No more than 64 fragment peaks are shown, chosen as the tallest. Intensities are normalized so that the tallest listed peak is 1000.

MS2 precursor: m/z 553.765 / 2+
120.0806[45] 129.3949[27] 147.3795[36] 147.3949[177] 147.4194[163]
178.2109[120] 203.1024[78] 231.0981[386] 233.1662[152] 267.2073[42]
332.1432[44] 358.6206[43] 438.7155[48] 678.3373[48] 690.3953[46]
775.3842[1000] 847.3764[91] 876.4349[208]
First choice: TETPNQFNR (confidence 90%)
Theoretical neutral mass: 1105.5152 Da; Intensity explained: 67%; Bonds covered: 3 of 8; From protein: Uncharacterized protein LOC113502899 isoform X1 (LOC113502899, A0A7E5WI57); Species: Trichoplusia ni
Labelled peaks: y6 775.3842 | b2 231.0981 | y7 876.4349 | a2 203.1024 | y5 678.3373 | y7++ 438.7155 | imm F 120.0806 | b3 332.1432

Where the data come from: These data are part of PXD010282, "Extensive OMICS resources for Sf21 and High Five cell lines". Species listed for the study: Spodoptera frugiperda and Trichoplusia ni. Experimental condition: strain: High Five; material: cells; extract: tryptic peptides, high pH reversed-phase prefractionated; method: MaxQuant Andromeda peak list, HCD FTMS. Digestion was done with trypsin. Peaks come from MaxQuant's processed lists, in which most multiply charged fragments are given as 1+.